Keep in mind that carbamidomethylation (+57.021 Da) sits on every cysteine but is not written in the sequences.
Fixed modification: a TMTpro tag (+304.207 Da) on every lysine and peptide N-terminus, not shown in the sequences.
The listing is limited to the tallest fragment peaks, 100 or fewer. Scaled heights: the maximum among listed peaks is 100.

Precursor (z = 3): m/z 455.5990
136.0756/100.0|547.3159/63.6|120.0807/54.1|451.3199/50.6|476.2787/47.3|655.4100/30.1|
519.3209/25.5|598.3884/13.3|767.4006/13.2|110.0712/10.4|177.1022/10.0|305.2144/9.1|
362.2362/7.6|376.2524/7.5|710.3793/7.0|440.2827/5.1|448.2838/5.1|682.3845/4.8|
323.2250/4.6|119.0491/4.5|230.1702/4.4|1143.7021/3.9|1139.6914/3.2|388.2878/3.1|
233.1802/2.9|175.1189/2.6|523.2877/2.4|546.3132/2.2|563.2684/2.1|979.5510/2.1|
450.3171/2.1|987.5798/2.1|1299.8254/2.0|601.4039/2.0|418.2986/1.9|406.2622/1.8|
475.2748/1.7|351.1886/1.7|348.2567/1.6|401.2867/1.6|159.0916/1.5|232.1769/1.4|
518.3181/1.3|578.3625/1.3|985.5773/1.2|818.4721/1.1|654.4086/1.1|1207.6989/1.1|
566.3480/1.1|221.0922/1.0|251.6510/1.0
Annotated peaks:
- 451.32: y1
- 598.39: y2
- 655.41: y3
- 818.47: y4
- 362.24: b1
- 476.28: b2
- 547.32: b3
- 710.38: b4
- 767.40: b5
- 448.28: a2
- 519.32: a3
- 682.38: a4
- 221.09: internal YG
- 120.08: imm. F
- 136.08: imm. Y
- 305.21: intact tag
First choice: GNAYGFK (confidence 0.99)
Modified residues: only the fixed ones
Calculated mass: 1363.7745 Da
Precursor mass error: +0.5 ppm
Matched intensity: 81%
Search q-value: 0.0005
Organism: Rattus norvegicus

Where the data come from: Sample source (organism): Rattus norvegicus. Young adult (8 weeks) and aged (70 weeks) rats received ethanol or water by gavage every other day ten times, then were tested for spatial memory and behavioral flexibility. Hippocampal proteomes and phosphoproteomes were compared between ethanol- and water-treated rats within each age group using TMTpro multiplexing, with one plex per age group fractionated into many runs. The protease used was trypsin. For these measurements the instrument was Q Exactive HF.